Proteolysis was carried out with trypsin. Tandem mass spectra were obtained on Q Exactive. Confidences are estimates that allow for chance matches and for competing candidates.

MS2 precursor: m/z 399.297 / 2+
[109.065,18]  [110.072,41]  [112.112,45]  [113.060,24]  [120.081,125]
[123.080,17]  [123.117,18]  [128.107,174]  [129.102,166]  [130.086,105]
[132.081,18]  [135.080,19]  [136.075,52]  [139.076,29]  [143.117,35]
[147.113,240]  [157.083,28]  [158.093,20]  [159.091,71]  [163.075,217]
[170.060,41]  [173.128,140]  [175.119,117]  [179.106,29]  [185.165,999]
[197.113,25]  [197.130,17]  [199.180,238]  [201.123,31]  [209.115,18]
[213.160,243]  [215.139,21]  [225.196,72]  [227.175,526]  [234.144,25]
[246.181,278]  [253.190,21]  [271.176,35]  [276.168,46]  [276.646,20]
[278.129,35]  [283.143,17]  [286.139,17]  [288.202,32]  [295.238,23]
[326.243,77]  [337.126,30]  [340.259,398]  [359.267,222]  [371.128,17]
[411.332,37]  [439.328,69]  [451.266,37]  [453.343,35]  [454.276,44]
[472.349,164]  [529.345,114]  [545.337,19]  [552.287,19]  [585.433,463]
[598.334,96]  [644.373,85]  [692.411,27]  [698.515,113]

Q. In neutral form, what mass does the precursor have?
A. 796.579 Da, which is the difference m/z − 1.00728 multiplied by 2.

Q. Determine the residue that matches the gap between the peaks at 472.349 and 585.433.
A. Gap: 113.084 | Match: leucine or isoleucine (L/I) | Residue mass: 113.084

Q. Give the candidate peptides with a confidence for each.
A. {"VIIILVK": "99%"}

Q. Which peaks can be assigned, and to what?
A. 129.10 y1-H2O+; 130.09 y1-NH3+; 147.11 y1+; 185.17 a2+; 199.18 II-CO internal; 213.16 b2+; 227.18 II internal; 246.18 y2+; 326.24 b3+; 340.26 III internal; 359.27 y3+; 411.33 a4+; 439.33 b4+; 453.34 IIIL internal; 472.35 y4+; 585.43 y5+; 698.52 y6+

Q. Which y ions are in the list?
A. y1, y2, y3, y4, y5 and y6.

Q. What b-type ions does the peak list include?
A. b2, b3 and b4.

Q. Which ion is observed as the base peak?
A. m/z 185.165: a2+, the first 2 residues (VI), charge 1+, minus CO.

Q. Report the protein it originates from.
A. 6-phosphogluconate dehydrogenase, decarboxylating (LOC104224394, A0A1U7W6T5, Nicotiana sylvestris), residues 73 to 79; the same sequence is also encoded elsewhere (other genes: 6).